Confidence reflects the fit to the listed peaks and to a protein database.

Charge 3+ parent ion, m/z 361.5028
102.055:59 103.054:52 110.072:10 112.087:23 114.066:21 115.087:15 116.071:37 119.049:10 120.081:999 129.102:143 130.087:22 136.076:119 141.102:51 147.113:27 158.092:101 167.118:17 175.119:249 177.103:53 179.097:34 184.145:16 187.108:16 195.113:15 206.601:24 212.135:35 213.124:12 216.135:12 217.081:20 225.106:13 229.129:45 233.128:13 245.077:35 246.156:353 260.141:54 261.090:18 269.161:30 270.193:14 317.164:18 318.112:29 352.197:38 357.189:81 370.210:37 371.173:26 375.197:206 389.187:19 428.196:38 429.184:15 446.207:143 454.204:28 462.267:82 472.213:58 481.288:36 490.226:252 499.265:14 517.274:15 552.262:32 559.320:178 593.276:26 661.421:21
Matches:
* KMEGFDEAR | very high, 99%
Formula: C45H71N13O16S; Bonds covered: 7 of 8; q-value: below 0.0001; Source protein: Ribosomal silencing factor RsfS (rsfS, P54457); Precursor neutral mass: 1081.487 Da
Ions assigned:
102.055 59 E immonium
103.054 52 ?
110.072 10 ?
112.087 23 R-NH3 immonium
114.066 21 ?
115.087 15 ?
116.071 37 ?
119.049 10 ?
120.081 999 F immonium
129.102 143 ?
130.087 22 ?
136.076 119 ?
141.102 51 ?
147.113 27 ?
158.092 101 y1-NH3
167.118 17 ?
175.119 249 y1
177.103 53 ?
179.097 34 y3-H2O++
184.145 16 ?
187.108 16 ?
195.113 15 ?
206.601 24 ?
212.135 35 ?
213.124 12 ?
216.135 12 ?
217.081 20 DE-CO internal
225.106 13 ?
229.129 45 y2-NH3
233.128 13 ?
245.077 35 DE internal
246.156 353 y2
260.141 54 b2
261.090 18 ME internal
269.161 30 ?
270.193 14 ?
317.164 18 ?
318.112 29 MEG internal
352.197 38 ?
357.189 81 y3-H2O
370.210 37 ?
371.173 26 b3-H2O
375.197 206 y3
389.187 19 b3
428.196 38 b4-H2O
429.184 15 b4-NH3
446.207 143 b4
454.204 28 ?
462.267 82 ?
472.213 58 y4-H2O
481.288 36 ?
490.226 252 y4
499.265 14 ?
517.274 15 ?
552.262 32 ?
559.320 178 ?
593.276 26 b5
661.421 21 ?

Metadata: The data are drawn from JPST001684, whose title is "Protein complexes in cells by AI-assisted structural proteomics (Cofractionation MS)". Source species: Bacillus subtilis subsp. subtilis str. 168. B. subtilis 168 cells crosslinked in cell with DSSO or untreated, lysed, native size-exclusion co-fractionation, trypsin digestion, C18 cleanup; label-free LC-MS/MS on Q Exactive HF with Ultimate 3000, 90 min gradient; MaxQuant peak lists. Conditions of this sample: strain: 168. Proteolysis: trypsin.